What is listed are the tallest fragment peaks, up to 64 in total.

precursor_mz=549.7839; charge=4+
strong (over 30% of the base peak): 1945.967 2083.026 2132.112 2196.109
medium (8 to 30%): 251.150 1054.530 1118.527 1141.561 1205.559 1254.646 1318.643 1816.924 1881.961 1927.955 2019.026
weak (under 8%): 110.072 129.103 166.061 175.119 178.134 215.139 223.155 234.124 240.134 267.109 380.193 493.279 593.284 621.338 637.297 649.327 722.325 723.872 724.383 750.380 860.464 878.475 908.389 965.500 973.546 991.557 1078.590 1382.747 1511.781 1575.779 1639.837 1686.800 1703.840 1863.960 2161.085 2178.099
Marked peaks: 175.119 -> y1, 593.284 -> y4, 722.325 -> y5, 908.389 -> y7, 1118.527 -> y9, 1205.559 -> y10, 1318.643 -> y11, 723.872 -> y12²⁺, 1575.779 -> y13, 1703.840 -> y14, 1816.924 -> y15, 1945.967 -> y16, 649.327 -> y16³⁺, 2083.026 -> y17, 251.150 -> b2, 380.193 -> b3, 493.279 -> b4, 621.338 -> b5, 750.380 -> b6, 878.475 -> b7, 991.557 -> b8, 1078.590 -> b9, 1054.530 -> y9-CH4SO, 1141.561 -> y10-CH4SO, 1254.646 -> y11-CH4SO, 1382.747 -> y12-CH4SO, 1511.781 -> y13-CH4SO, 1639.837 -> y14-CH4SO, 1686.800 -> y14-NH3, 1881.961 -> y16-CH4SO, 1927.955 -> y16-H2O, 2019.026 -> y17-CH4SO, 860.464 -> b7-H2O, 973.546 -> b8-H2O, 223.155 -> a2, 2196.109 -> parent, 267.109 -> int(HE), 110.072 -> Imm-H
ID: LHELQEKLSPLGEEM(ox)RDR [almost certain, 99%]
Chemical formula: C92H154N28O32S | Matched intensity: 85% | Bond coverage: 13 of 17 | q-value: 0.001

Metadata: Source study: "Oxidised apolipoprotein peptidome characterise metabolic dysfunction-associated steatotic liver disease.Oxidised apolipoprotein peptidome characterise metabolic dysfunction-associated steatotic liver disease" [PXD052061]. The sample was sourced from Homo sapiens. Serum from patients with biopsy-confirmed metabolic dysfunction-associated steatotic liver disease (MASLD) and matched healthy controls was profiled by untargeted low molecular weight proteomics and peptidomics. The goal was to find circulating peptides, especially oxidised apolipoprotein fragments, that distinguish MASLD from controls and relate to disease stage and metabolic features. Recorded for this sample: material: serum. Note that the peptides were measured with no protease digestion. Spectra were acquired on Q Exactive.